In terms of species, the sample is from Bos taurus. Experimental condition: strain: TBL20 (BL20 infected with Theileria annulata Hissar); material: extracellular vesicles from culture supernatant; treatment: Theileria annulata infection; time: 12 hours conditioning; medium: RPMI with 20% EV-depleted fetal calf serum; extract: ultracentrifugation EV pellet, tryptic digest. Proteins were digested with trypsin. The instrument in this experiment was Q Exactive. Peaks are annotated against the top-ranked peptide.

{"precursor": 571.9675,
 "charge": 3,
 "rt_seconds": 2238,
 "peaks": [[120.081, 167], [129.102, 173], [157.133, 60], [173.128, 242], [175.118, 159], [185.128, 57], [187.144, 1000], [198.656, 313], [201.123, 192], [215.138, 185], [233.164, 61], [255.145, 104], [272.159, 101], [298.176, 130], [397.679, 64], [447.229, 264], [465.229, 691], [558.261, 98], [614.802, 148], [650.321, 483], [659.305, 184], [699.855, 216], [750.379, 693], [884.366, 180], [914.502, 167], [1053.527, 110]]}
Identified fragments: 175.118 (y1), 447.229 (y4), 659.305 (y6), 465.229 (y9^2+), 558.261 (y11^2+), 614.802 (y12^2+), 650.321 (y13^2+), 699.855 (y14^2+), 750.379 (y15^2+), 215.138 (b2), 298.176 (b3-H2O), 187.144 (a2), 157.133 (internal AL-CO), 173.128 (internal TV-CO), 185.128 (internal AL), 201.123 (internal TV), 272.159 (internal TVA)
ID: TITVALADGGRPDNTGR
Estimated probability: 0.99
Next best: n/a
Modified residues: none
Share of listed intensity explained: 79%
Bonds covered: 9 of 16
Order taken from the database: T1-I2, A7-D8, G9-R11, P12-D13, N14-G16